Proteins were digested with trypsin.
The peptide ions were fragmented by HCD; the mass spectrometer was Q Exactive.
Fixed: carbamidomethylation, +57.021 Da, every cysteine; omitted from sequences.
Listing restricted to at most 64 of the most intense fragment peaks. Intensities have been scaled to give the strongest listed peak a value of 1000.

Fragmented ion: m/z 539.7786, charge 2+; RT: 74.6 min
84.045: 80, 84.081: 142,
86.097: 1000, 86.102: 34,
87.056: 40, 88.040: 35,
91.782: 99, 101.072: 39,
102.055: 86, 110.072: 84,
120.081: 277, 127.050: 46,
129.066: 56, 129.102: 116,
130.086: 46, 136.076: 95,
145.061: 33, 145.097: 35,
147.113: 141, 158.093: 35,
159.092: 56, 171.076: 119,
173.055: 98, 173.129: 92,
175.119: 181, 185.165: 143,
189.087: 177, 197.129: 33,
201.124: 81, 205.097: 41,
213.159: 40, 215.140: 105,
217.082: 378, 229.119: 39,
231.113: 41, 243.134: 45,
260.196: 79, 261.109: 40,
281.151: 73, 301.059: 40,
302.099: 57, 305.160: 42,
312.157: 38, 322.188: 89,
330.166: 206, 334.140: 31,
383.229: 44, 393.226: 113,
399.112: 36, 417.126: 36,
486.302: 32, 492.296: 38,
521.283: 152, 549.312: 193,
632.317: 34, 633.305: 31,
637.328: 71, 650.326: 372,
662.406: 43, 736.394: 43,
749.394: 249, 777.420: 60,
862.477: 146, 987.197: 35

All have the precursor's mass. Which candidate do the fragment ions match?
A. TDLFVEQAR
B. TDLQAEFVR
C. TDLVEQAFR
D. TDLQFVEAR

(C)
How many b and y ions does each candidate match? 5 for A, 5 for B, 9 for C and 5 for D.

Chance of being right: 0.99
Ion assignments: imm. E-H2O 84.045; imm. L/I 86.097; imm. D 88.040; imm. Q 101.072; imm. E 102.055; imm. F 120.081; y1-NH3 158.093; y1 175.119; int(LV-CO) 185.165; a2 189.087; int(DL-CO) 201.124; int(LV) 213.159; b2 217.082; int(DL) 229.119; y2-NH3 305.160; b3-H2O 312.157; y2 322.188; b3 330.166; y3 393.226; y4 521.283; y5-H2O 632.317; y5-NH3 633.305; y5 650.326; y6 749.394; y7 862.477